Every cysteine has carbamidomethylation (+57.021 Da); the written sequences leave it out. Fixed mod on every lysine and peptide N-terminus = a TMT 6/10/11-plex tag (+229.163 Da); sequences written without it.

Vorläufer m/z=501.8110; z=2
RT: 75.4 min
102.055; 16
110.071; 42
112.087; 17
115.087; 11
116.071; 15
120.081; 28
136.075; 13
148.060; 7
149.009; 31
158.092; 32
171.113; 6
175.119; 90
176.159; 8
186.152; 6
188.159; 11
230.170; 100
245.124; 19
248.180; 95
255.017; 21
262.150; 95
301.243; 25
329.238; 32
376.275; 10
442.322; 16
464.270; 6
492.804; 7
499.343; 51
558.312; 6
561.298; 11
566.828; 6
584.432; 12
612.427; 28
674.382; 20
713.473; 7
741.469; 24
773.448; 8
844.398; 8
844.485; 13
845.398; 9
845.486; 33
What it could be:
1) VLGIESR, 99%
Mods: only the fixed ones; Chemical formula: C41[13C]4H80N11[15N]O13; Precursor error: +0.2 ppm; Matched intensity: 61%; Backbone bonds with an ion: 6 of 6; Neutral mass: 1001.607 Da; Residues whose order the peaks leave open: none
Interpreted peaks: 175.12 is y(1) | 262.15 is y(2) | 561.30 is y(5) | 674.38 is y(6) | 329.24 is b(1) | 442.32 is b(2) | 499.34 is b(3) | 612.43 is b(4) | 741.47 is b(5) | 158.09 is y(1)-NH3 | 245.12 is y(2)-NH3 | 301.24 is a(1) | 584.43 is a(4) | 713.47 is a(5) | 492.80 is prec-H2O 2+ | 171.11 is internal LG | 102.06 is imm E | 112.09 is imm R-NH3 | 230.17 is intact tag

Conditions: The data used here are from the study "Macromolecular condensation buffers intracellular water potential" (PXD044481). The sample was prepared from Mus musculus. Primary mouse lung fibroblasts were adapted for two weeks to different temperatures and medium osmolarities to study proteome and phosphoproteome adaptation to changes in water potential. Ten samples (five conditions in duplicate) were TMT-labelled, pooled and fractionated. Sample details: material: primary lung fibroblasts; tmt channels: control, hypoosmotic, hyperosmotic, low temperature, high temperature (duplicates) mixed in one run. Proteins were proteolysed with trypsin. Fragment spectra were generated by HCD and measured on Q Exactive.